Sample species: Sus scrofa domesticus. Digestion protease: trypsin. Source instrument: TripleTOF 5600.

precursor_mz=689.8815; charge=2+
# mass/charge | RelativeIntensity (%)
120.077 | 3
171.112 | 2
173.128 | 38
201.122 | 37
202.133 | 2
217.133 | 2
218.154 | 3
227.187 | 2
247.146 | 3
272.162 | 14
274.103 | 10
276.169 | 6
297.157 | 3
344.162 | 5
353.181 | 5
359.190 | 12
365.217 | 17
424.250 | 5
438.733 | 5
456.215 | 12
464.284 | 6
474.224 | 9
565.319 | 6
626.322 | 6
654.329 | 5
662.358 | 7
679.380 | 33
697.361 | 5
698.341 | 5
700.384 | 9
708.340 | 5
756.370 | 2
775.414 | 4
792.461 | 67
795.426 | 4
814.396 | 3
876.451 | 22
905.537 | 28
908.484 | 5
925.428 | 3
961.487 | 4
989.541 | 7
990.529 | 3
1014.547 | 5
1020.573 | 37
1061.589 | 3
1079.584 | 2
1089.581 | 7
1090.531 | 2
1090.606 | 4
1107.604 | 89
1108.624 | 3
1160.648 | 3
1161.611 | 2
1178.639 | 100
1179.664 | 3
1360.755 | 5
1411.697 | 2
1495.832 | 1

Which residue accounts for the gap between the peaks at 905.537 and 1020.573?
A difference of 115.036 is observed; it matches aspartate (D), residue mass 115.027.

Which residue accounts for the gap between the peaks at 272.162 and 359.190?
A gap of 87.028 fits serine (S), residue mass 87.032.

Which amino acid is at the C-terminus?
K, lysine.

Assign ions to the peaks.
y11 1178.639 | y10 1107.604 | y7 792.461 | a2 173.128 | y9 1020.573 | b2 201.122 | y6 679.380 | y8 905.537 | y3 365.217 | b3 272.162 | b4 359.190 | b5-H2O 456.215 | internal ASD 274.103 | b5 474.224 | b7 700.384 | y6-NH3 662.358 | y10-H2O 1089.581 | y4 464.284 | b10 1014.547 | y2 218.154 | internal VF 247.146 | y11-H2O 1160.648 | b11 1161.611

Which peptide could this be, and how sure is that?
SLASDILNTVFAK
Assignment confidence: 0.99
Could also be: none

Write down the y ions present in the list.
y2, y3, y4, y6, y7, y8, y9, y10 and y11.